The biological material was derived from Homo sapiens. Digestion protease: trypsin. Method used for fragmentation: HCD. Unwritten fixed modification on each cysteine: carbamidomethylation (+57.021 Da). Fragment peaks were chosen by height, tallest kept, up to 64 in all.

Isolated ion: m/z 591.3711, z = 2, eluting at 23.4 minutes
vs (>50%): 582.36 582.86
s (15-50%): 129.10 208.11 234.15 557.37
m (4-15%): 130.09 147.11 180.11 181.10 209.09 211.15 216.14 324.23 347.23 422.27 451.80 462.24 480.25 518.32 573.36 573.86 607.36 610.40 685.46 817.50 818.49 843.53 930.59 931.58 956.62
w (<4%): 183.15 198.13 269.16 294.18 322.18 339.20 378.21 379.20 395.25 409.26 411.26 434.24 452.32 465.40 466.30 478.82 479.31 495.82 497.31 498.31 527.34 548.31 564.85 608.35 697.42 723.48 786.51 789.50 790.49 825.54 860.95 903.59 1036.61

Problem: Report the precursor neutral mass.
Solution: Multiplying (m/z − 1.00728) by 2 gives a neutral mass of 1180.728 Da.

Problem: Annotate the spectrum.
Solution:
y1: 147.11
y2: 234.15
y3: 347.23
y5: 557.37
y6: 685.46
y7: 786.51
y8: 843.53
y8²⁺: 422.27
y9: 956.62
y10²⁺: 527.34
b3: 339.20
b10²⁺: 518.32
y1-H2O: 129.10
y1-NH3: 130.09
y2-H2O: 216.14
b2-H2O: 208.11
b2-NH3: 209.09
b3-NH3: 322.18
b4-H2O: 378.21
b4-NH3: 379.20
b5-NH3: 480.25
b6-H2O: 607.36
b8-H2O: 817.50
b8-H2O²⁺: 409.26
b9-H2O: 930.59
b9-NH3: 931.58
a2: 198.13
prec-H2O²⁺: 582.36
prec-NH3²⁺: 582.86
internal PI-CO: 183.15
internal PI: 211.15
internal PLI: 324.23
internal PLIS: 411.26
internal KPLI: 452.32

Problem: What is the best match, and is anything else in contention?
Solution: {"QPIGTKPLISK": 0.99}

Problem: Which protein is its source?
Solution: Four and a half LIM domains protein 5 (FHL5, Q5TD97), residues 135 to 145.

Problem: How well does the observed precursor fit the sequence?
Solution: Calculated m/z 591.3663 implies an error of +8.2 ppm.

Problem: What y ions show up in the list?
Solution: y1, y2, y3, y5, y6, y7, y8, y9 and y10.

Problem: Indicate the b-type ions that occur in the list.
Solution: b3 and b10.